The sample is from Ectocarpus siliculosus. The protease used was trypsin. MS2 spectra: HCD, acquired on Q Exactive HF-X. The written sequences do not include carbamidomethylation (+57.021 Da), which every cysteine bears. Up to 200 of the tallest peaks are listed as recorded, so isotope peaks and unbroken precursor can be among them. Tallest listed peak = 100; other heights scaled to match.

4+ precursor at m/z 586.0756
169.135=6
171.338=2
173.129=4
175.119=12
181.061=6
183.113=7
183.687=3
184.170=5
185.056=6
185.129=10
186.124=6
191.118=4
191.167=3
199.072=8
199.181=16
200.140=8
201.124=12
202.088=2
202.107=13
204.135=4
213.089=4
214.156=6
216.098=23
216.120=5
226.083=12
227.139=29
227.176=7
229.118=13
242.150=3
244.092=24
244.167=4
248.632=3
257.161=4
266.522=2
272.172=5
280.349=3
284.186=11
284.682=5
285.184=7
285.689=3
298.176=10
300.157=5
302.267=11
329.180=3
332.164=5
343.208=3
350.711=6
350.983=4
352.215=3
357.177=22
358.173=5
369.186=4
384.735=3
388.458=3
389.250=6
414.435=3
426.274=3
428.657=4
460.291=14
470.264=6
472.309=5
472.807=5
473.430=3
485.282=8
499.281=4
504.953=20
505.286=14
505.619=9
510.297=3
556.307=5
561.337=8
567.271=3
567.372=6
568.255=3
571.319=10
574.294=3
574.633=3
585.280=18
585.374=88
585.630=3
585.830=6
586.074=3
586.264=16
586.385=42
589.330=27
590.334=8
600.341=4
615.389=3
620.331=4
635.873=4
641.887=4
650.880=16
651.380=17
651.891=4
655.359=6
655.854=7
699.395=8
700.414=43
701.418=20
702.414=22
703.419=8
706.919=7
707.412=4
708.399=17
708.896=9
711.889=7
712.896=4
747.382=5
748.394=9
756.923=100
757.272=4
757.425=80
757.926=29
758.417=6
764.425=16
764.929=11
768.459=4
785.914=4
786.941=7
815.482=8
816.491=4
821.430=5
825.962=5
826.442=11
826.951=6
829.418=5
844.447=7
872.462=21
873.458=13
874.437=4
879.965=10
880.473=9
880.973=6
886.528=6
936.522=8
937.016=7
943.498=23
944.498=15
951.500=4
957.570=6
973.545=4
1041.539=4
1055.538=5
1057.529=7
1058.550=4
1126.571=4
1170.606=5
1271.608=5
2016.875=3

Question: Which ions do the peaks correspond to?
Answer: 204.135 y2 +GK, 389.250 y4 +GK, 460.291 y5 +A, 589.330 y6 +E, 702.414 y7 +I, 815.482 y8 +L, 886.528 y9 +A, 957.570 y10 +A, 786.941 y16^2, 844.447 y17^2 +D, 879.965 y18^2 +A, 936.522 y19^2 +I, 229.118 b2 +LD, 357.177 b3 +Q, 470.264 b4 +L, 1271.608 b12, 186.124 y2-18, 571.319 y6-18, 201.124 a2, 329.180 a3, 586.074 prec^4, 590.334 y6+i, 703.419 y7+i, 816.491 y8+i, 880.473 y18^2+i, 880.973 y18^2+2i, 937.016 y19^2+i

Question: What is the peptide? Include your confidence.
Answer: LDQLIADMAGKDIAALIEAGKGK (prob. 99%)